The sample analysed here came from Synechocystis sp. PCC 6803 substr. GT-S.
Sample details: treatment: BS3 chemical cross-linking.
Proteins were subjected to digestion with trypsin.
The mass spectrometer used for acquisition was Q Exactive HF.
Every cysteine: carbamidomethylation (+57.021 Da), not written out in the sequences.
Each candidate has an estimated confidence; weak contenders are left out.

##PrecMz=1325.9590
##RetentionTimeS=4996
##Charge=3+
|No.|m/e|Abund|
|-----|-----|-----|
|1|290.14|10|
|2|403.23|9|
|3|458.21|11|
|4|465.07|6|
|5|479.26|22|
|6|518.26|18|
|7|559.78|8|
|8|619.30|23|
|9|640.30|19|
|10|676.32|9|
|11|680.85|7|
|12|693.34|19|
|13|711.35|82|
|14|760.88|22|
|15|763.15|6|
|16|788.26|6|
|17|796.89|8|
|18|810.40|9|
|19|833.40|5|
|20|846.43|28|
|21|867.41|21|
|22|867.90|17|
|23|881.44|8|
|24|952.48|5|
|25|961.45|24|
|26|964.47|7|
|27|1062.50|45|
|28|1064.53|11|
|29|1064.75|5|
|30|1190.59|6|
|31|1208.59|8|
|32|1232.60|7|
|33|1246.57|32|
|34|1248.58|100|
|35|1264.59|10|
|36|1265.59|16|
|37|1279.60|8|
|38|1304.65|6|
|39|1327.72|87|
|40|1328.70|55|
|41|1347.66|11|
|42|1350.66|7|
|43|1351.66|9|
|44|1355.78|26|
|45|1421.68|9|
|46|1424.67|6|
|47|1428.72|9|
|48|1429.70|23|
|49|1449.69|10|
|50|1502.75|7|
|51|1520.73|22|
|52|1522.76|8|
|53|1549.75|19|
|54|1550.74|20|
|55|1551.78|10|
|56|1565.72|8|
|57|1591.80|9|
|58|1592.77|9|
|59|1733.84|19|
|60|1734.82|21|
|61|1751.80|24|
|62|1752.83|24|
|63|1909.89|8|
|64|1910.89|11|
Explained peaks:
y2+: 290.14
y3+: 403.23
y4+: 518.26
y5+: 619.30
y7+: 846.43
y8+: 961.45
y9+: 1062.50
y10+: 1248.58
y11+: 1347.66
y13+: 1549.75
y14+: 1751.80
y16+: 1909.89
b4+: 458.21
b7+: 711.35
b13+: 1279.60
b14+: 1350.66
b15+: 1421.68
b16+: 1520.73
b17+: 1591.80
y14-H2O+: 1733.84
y14-NH3+: 1734.82
y14-H2O++: 867.41
y14-NH3++: 867.90
b7-H2O+: 693.34
b16-H2O+: 1502.75
internal PQPGV: 479.26
b14+ isotope: 1351.66
y13+ isotope: 1550.74
y16+ isotope: 1910.89
Potential peptides:
- MTPQPGVPAEEAAAAVAAESSTGTW[Oxidation]TTVWTDNLTDLDR	moderate
Precursor neutral mass: 3974.855 Da